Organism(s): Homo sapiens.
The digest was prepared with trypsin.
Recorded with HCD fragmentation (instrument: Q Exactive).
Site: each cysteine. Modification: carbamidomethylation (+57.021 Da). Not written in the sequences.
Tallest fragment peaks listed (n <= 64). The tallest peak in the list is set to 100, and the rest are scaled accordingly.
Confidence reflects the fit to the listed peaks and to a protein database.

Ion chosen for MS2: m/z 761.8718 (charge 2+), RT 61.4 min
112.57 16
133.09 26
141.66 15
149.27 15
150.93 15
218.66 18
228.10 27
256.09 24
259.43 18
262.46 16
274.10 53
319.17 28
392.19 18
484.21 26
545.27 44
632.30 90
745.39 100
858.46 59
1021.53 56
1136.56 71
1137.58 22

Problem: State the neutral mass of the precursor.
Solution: Neutral mass: 1521.729 Da; formula: (m/z − 1.00728) × 2.

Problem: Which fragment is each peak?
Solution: 319.17 (y3), 545.27 (y5), 632.30 (y6), 745.39 (y7), 858.46 (y8), 1021.53 (y9), 1136.56 (y10), 274.10 (b3), 256.09 (b3-H2O), 484.21 (b5-H2O), 392.19 (int LDY)

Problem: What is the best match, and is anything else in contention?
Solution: DGTLDYLLSPEGSR
How sure: confident, 99%

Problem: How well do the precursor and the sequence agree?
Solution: Theoretical m/z = 761.8728, thus error = -1.3 ppm.